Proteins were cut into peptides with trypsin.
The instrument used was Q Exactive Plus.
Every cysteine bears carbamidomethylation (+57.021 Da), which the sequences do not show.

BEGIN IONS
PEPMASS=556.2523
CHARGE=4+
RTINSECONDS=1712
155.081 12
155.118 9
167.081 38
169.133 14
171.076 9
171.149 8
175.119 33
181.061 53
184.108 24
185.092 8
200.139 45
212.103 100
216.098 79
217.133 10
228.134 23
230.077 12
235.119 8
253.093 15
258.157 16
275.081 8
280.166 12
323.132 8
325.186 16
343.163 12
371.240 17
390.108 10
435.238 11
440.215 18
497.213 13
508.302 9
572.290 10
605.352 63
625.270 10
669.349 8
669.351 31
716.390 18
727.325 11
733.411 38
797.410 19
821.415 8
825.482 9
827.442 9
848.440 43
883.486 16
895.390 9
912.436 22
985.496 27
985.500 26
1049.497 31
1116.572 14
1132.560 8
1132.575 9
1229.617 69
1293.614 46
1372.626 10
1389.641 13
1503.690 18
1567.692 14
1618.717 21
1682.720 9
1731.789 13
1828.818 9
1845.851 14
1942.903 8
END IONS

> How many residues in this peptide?
The peptide has 18 residues.

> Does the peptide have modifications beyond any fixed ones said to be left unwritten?
Yes. What should be reported: oxidation on M17.

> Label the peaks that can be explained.
* 175.119 = y(1) +R
* 435.238 = y(3) +LM(ox)
* 669.351 = y(5) +PH
* 797.410 = y(6) +Q
* 912.436 = y(7) +D
* 1049.497 = y(8) +H
* 1293.614 = y(10) +PF
* 727.325 = y(11)²⁺ +C
* 1567.692 = y(12) +N
* 1682.720 = y(13) +D
* 216.098 = b(2) +SQ
* 258.157 = y(2)-CH4SO
* 371.240 = y(3)-CH4SO
* 508.302 = y(4)-CH4SO
* 605.352 = y(5)-CH4SO
* 733.411 = y(6)-CH4SO
* 848.440 = y(7)-CH4SO
* 985.496 = y(8)-CH4SO
* 1132.560 = y(9)-CH4SO
* 1229.617 = y(10)-CH4SO
* 1389.641 = y(11)-CH4SO
* 1503.690 = y(12)-CH4SO
* 1618.717 = y(13)-CH4SO
* 1845.851 = y(15)-CH4SO
* 1942.903 = y(16)-CH4SO
* 325.186 = PNL internal
* 343.163 = NLD internal
* 390.108 = DNC internal
* 440.215 = PNLD internal
* 497.213 = PFHD internal
* 625.270 = PFHDQ internal

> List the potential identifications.
SQPNLDNCPFHDQPHLM(ox)R - almost certain, 99%

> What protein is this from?
Cystatin domain-containing protein (A0A8C0P7S5), residues 260 to 277 (shared; other genes: 1).

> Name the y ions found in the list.
y1, y3, y5, y6, y7, y8, y10, y11, y12 and y13.